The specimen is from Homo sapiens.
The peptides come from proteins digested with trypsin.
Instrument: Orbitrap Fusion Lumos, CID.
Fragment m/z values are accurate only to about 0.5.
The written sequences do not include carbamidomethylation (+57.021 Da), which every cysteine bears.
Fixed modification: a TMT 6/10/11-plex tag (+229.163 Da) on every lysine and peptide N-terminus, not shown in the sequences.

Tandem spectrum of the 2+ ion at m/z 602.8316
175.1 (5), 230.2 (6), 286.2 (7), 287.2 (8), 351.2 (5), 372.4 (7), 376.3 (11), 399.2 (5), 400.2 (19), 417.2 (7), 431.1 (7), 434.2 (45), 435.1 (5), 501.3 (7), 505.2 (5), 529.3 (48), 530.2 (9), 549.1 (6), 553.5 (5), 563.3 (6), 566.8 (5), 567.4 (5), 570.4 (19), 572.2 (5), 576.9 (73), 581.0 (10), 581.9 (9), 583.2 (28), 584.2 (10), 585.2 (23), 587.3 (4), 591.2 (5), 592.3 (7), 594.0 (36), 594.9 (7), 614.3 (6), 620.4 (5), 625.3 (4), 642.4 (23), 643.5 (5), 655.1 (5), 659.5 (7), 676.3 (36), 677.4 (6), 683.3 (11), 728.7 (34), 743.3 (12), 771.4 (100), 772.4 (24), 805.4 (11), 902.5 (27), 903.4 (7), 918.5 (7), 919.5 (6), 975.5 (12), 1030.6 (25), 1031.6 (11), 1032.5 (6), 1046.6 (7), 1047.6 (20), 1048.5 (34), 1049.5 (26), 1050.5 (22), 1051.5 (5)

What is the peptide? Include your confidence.
GLEIEMQR
How sure: 99%

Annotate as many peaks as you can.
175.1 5 y(1)
230.2 6 n/a
286.2 7 y(2)-NH3
287.2 8 b(1)
351.2 5 n/a
372.4 7 a(2)
376.3 11 n/a
399.2 5 n/a
400.2 19 b(2)
417.2 7 y(3)-NH3
431.1 7 n/a
434.2 45 y(3)
435.1 5 y(3) 13C
501.3 7 a(3)
505.2 5 n/a
529.3 48 b(3)
530.2 9 b(3) 13C
549.1 6 n/a
553.5 5 n/a
563.3 6 y(4)
566.8 5 n/a
567.4 5 n/a
570.4 19 n/a
572.2 5 n/a
576.9 73 n/a
581.0 10 n/a
581.9 9 n/a
583.2 28 n/a
584.2 10 n/a
585.2 23 n/a
587.3 4 n/a
591.2 5 n/a
592.3 7 n/a
594.0 36 parent-H2O^2+
594.9 7 n/a
614.3 6 n/a
620.4 5 n/a
625.3 4 n/a
642.4 23 b(4)
643.5 5 b(4) 13C
655.1 5 n/a
659.5 7 n/a
676.3 36 y(5)
677.4 6 y(5) 13C
683.3 11 n/a
728.7 34 n/a
743.3 12 n/a
771.4 100 b(5)
772.4 24 b(5) 13C
805.4 11 y(6)
902.5 27 b(6)
903.4 7 b(6) 13C
918.5 7 y(7)
919.5 6 n/a
975.5 12 n/a
1030.6 25 b(7)
1031.6 11 b(7) 13C
1032.5 6 n/a
1046.6 7 n/a
1047.6 20 n/a
1048.5 34 n/a
1049.5 26 n/a
1050.5 22 n/a
1051.5 5 n/a

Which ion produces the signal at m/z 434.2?
Ion: y(3). m/z: 434.2. Corresponds to the last 3 residues (MQR), charge 1+.

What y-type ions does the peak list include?
y1, y3, y4, y5, y6 and y7.